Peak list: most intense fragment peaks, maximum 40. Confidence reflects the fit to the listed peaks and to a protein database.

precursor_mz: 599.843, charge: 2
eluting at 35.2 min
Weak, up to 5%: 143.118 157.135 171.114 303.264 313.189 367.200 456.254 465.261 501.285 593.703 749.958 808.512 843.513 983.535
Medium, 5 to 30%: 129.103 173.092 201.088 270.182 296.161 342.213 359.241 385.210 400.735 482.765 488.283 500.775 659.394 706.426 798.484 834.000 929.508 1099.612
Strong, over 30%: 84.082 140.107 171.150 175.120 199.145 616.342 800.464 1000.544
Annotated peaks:
175.120 → y1
359.241 → y2
488.283 → y3
616.342 → y4
800.464 → y5
400.735 → y5++
929.508 → y6
465.261 → y6++
1000.544 → y7
500.775 → y7++
1099.612 → y8
199.145 → b2
270.182 → b3
342.213 → y2-NH3
456.254 → y6-H2O++
171.150 → a2
143.118 → internal-VA-CO
171.114 → internal-VA
173.092 → internal-AE-CO
201.088 → internal-AE
313.189 → internal-K(prop)Q
367.200 → internal-AEK(prop)-H2O
385.210 → internal-AEK(prop)
Call: VVAEK(prop)QEK(prop)R 0.90
Calculated mass: 1197.6717 Da | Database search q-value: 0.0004 | Taxon: Homo sapiens | Neutral mass: 1197.671 Da | Residues whose order the peaks leave open: none

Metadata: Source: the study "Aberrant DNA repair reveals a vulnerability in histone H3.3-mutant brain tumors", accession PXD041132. The sample under study is from Homo sapiens. Recorded for this sample: strain: U2OS; material: cells (histone gel bands from total extract). Digestion of the proteins employed trypsin. Which instrument and fragmentation? Q Exactive HF and HCD.